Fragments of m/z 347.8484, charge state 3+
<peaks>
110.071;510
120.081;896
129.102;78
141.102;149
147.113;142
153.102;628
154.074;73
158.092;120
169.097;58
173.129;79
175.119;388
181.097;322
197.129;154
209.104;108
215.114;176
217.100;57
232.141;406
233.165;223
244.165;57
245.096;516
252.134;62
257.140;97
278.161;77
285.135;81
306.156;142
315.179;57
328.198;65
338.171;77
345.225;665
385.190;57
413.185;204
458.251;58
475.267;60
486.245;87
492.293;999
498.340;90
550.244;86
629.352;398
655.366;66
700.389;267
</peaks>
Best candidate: PM[Oxidation]PAHFIGR (0.99)
Source protein: Obscurin (OBSCN, Q5VST9)
Marked peaks:
492.29 → y4
120.08 → imm F
345.23 → y3
245.10 → b2
110.07 → imm H
232.14 → y2
629.35 → y5
175.12 → y1
181.10 → b2-CH4SO
700.39 → y6
413.19 → b4
215.11 → y2-NH3
141.10 → int(PA-CO)
306.16 → int(PAH)
158.09 → y1-NH3
209.10 → int(AH)
257.14 → int(HF-CO)
486.25 → b5-CH4SO
550.24 → b5
285.14 → int(HF)
328.20 → y3-NH3
475.27 → y4-NH3
169.10 → int(PA)
385.19 → a4
315.18 → y5 2+
217.10 → a2

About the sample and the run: The sample was obtained from Homo sapiens. Experimental condition: clinical group: histologically normal; time: adult; material: heart; extract: basic reversed-phase peptide fractionation; method: basic reversed-phase fractionation, LTQ Orbitrap Elite; fraction: 17. Protein digestion was performed with trypsin. Fragmentation | HCD.